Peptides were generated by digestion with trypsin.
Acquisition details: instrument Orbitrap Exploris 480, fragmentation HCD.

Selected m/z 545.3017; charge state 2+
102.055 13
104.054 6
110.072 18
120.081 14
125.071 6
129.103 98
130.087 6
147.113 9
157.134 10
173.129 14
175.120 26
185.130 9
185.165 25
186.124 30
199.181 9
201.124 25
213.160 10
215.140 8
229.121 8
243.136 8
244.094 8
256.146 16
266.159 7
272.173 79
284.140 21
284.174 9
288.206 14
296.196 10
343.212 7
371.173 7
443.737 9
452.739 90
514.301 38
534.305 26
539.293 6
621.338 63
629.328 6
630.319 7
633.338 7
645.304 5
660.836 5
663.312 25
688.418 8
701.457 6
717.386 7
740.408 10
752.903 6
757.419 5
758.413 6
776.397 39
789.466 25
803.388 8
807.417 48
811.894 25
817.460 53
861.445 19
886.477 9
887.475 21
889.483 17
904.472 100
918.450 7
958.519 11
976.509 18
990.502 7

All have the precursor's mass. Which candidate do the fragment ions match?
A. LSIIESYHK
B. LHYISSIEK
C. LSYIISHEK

The peptide is LSIIESYHK (A). Compare the matched b and y ions: 7 for A, 2 for B and 4 for C.

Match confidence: 0.99
What each peak is:
imm(E)	102.055
imm(H)	110.072
y1-H2O	129.103
y1-NH3	130.087
y1	147.113
a2	173.129
b2	201.124
y2	284.174
b3-H2O	296.196
y5-H2O	645.304
y5	663.312
y6	776.397
y7	889.483
y8	976.509